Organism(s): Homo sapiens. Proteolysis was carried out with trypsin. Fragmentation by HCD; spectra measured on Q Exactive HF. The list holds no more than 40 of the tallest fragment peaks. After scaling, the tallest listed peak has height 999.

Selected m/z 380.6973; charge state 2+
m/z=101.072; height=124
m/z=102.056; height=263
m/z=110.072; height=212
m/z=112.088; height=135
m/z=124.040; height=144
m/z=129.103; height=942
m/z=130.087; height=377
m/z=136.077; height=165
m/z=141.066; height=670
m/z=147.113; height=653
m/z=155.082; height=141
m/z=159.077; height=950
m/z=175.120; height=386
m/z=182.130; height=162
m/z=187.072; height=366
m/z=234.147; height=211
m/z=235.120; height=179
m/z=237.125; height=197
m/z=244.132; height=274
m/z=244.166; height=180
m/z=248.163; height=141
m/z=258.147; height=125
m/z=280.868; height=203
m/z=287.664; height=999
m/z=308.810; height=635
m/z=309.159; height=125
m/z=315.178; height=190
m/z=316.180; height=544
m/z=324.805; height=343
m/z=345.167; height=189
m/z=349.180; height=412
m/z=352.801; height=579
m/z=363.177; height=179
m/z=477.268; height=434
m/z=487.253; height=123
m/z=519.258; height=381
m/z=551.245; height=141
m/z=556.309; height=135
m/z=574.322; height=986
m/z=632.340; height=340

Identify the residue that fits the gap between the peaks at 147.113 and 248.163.
For a gap of 101.050, the match is threonine (T), with residue mass 101.048.

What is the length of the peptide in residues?
Residue count: 7.

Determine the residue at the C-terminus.
The residue is lysine (K).

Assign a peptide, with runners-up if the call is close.
GEPTQTK [0.90]

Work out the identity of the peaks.
  101.072 Q immonium
  102.056 E immonium
  129.103 y1-H2O
  130.087 y1-NH3
  147.113 y1
  159.077 a2
  187.072 b2
  248.163 y2
  287.664 y5 2+
  477.268 y4
  556.309 y5-H2O
  574.322 y5

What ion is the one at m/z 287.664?
The m/z 287.664 peak is y5 2+, meaning the last 5 residues (PTQTK), charge 2+.

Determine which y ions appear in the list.
y1, y2, y4 and y5.

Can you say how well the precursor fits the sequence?
Calculated m/z 380.6954 implies an error of +4.9 ppm.

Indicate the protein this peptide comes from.
LIM domain and actin-binding protein 1 (LIMA1, Q9UHB6), residues 204 to 210.